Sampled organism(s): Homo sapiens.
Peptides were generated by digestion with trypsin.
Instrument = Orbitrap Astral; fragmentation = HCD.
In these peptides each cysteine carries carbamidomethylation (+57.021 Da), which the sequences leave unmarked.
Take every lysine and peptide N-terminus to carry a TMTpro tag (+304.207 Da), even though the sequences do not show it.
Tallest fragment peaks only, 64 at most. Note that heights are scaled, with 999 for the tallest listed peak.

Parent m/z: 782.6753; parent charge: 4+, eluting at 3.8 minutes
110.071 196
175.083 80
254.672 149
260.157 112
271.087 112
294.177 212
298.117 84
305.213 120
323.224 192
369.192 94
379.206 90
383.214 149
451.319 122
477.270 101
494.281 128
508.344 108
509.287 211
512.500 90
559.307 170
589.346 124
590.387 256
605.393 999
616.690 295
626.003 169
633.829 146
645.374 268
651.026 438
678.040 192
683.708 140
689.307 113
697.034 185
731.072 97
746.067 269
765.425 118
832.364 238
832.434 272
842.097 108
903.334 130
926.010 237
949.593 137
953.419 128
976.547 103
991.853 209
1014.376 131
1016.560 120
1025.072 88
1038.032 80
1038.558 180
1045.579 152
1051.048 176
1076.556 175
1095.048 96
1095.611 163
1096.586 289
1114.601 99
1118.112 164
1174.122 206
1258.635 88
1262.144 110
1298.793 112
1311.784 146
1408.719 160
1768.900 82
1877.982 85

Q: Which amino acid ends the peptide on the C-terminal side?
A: K, that is, lysine.

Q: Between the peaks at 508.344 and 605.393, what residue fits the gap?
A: Here the gap is 97.049, a match for proline (P) with its residue mass of 97.053.

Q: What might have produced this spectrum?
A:
* YKKPECQSDWQCPGK, very high

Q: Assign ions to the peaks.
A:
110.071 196 unknown
175.083 80 unknown
254.672 149 y2^2+
260.157 112 unknown
271.087 112 unknown
294.177 212 unknown
298.117 84 unknown
305.213 120 cleaved tag
323.224 192 unknown
369.192 94 unknown
379.206 90 unknown
383.214 149 y4^2+
451.319 122 y1
477.270 101 unknown
494.281 128 unknown
508.344 108 y2
509.287 211 unknown
512.500 90 unknown
559.307 170 unknown
589.346 124 unknown
590.387 256 unknown
605.393 999 y3
616.690 295 unknown
626.003 169 unknown
633.829 146 unknown
645.374 268 b8^3+
651.026 438 unknown
678.040 192 unknown
683.708 140 b9^3+
689.307 113 unknown
697.034 185 unknown
731.072 97 unknown
746.067 269 unknown
765.425 118 y4
832.364 238 unknown
832.434 272 unknown
842.097 108 unknown
903.334 130 unknown
926.010 237 unknown
949.593 137 unknown
953.419 128 unknown
976.547 103 unknown
991.853 209 unknown
1014.376 131 unknown
1016.560 120 b9-NH3^2+
1025.072 88 b9^2+
1038.032 80 unknown
1038.558 180 unknown
1045.579 152 unknown
1051.048 176 unknown
1076.556 175 unknown
1095.048 96 unknown
1095.611 163 unknown
1096.586 289 unknown
1114.601 99 unknown
1118.112 164 b10^2+
1174.122 206 unknown
1258.635 88 unknown
1262.144 110 b12^2+
1298.793 112 unknown
1311.784 146 unknown
1408.719 160 unknown
1768.900 82 unknown
1877.982 85 unknown

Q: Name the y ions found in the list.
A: y1, y2, y3 and y4.

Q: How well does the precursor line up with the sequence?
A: Calc. m/z 782.6757, error -0.5 ppm.